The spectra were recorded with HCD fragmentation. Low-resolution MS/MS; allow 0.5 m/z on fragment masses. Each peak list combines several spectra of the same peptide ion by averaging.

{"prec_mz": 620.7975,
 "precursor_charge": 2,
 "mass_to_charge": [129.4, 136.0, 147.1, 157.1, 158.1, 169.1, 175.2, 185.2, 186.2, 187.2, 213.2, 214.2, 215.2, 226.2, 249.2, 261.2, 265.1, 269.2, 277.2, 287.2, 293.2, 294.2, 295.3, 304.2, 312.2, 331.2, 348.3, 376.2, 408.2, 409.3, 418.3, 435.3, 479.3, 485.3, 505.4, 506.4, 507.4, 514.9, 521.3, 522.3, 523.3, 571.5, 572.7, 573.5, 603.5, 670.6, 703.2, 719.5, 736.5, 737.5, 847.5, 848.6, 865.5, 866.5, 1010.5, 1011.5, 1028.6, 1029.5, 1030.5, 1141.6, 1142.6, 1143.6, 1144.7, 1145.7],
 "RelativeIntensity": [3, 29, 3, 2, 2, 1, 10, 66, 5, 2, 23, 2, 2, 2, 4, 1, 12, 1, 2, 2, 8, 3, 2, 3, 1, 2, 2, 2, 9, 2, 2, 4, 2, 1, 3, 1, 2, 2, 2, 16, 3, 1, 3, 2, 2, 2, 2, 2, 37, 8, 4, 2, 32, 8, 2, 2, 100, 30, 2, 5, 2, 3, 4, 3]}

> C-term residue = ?
Arginine [R].

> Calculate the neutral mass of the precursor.
Take the m/z, subtract 1.00728, multiply what remains by 2, and you get 1239.580 Da.

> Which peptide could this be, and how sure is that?
VIYEDVSMER
How sure: 99%

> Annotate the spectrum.
136.0 is immonium Y, 157.1 is y(1)-18, 175.2 is y(1), 185.2 is a(2), 213.2 is b(2), 287.2 is y(2)-17, 304.2 is y(2), 435.3 is y(3), 505.4 is b(4), 506.4 is b(4) isotope, 514.9 is y(8)^2, 522.3 is y(4), 523.3 is y(4) isotope, 736.5 is y(6), 737.5 is y(6) isotope, 847.5 is y(7)-18, 848.6 is y(7)-18 isotope, 865.5 is y(7), 866.5 is y(7) isotope, 1010.5 is y(8)-18, 1028.6 is y(8), 1029.5 is y(8) isotope, 1141.6 is y(9), 1142.6 is y(9) isotope

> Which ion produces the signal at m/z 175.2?
The signal at m/z 175.2 is annotated y(1): the last residue (R), charge 1+.